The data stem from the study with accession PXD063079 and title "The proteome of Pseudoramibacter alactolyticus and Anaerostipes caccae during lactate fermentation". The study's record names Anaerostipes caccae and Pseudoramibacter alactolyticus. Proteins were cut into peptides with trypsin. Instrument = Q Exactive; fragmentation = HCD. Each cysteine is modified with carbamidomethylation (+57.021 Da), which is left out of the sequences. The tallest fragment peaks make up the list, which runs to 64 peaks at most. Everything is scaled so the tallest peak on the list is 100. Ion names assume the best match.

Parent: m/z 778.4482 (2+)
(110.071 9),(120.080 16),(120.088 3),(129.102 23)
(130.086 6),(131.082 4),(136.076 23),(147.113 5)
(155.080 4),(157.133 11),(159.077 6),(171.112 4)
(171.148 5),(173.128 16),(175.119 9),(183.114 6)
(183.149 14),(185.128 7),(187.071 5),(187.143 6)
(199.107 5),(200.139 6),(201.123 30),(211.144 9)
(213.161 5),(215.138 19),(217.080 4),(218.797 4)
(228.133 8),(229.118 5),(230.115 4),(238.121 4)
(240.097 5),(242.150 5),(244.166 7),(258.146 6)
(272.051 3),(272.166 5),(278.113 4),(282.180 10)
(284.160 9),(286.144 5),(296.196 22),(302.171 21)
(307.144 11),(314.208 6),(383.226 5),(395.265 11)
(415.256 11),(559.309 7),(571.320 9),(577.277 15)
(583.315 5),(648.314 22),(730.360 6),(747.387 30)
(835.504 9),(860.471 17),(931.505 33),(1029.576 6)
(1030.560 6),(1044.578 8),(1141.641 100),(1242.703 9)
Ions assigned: 147.113 = y1 +K, 307.144 = y2 +C, 577.277 = y5 +GNV, 648.314 = y6 +A, 747.387 = y7 +V, 860.471 = y8 +L, 931.505 = y9 +A, 1044.578 = y10 +I, 1141.641 = y11 +P, 571.320 = y11++, 201.123 = b2 +IS, 314.208 = b3 +I, 415.256 = b4 +T, 129.102 = y1-H2O, 130.086 = y1-NH3, 730.360 = y7-NH3, 183.114 = b2-H2O, 296.196 = b3-H2O, 173.128 = a2, 157.133 = internal IA-CO, 171.112 = internal VA, 183.149 = internal PI-CO, 185.128 = internal IA, 187.143 = internal IT-CO, 199.107 = internal TP, 211.144 = internal PI, 213.161 = internal LV, 215.138 = internal IT, 228.133 = internal VAG, 282.180 = internal PIA, 284.160 = internal SIT-H2O, 302.171 = internal SIT, 395.265 = internal PIAL
Best candidate: ISITPIALVAGNVCK (high)
Modified residues: only the fixed ones | Precursor error: +1.0 ppm | Share of listed intensity explained: 73% | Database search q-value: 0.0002 | Protein: UPF0210 protein ANACAC_01812 (ANACAC_01812, B0ME19) | Species: Anaerostipes caccae | Measured neutral mass: 1554.882 Da | Stretches of unproven order: I1-S2, G11-V13